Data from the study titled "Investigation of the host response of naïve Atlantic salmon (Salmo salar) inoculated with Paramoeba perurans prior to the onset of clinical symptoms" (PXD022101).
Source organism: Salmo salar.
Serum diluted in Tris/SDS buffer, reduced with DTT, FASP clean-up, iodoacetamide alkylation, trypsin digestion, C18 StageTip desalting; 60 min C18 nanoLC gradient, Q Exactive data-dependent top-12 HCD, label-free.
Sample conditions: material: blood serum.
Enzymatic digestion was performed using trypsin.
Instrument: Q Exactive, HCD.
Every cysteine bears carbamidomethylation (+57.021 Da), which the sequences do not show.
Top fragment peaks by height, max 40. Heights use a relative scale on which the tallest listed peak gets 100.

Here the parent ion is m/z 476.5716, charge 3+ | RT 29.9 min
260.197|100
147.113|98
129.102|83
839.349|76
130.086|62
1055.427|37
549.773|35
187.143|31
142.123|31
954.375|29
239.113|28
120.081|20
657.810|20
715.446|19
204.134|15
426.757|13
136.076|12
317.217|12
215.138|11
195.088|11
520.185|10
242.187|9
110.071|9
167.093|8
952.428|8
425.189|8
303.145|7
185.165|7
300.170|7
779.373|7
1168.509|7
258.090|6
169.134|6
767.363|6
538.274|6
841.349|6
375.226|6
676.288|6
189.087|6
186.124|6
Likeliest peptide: ITDYRPCFDIK, probability 99%
Modifications: only the fixed ones | Elemental formula: C64H98N16O19S | Calculated monoisotopic mass: 1426.6915 Da | Matched intensity: 59% | Cleavages seen: 7 of 10 | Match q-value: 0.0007 | Precursor neutral mass: 1426.693 Da
Fragment annotation: y1 147.113; y2 260.197; y3 375.226; y6 779.373; y8^2+ 549.773; y10^2+ 657.810; b2 215.138; b9 1168.509; y1-18 129.102; y1-17 130.086; y2-18 242.187; a2 187.143; int. PC 258.090; int. PCFD 520.185; Imm-F 120.081; Imm-Y 136.076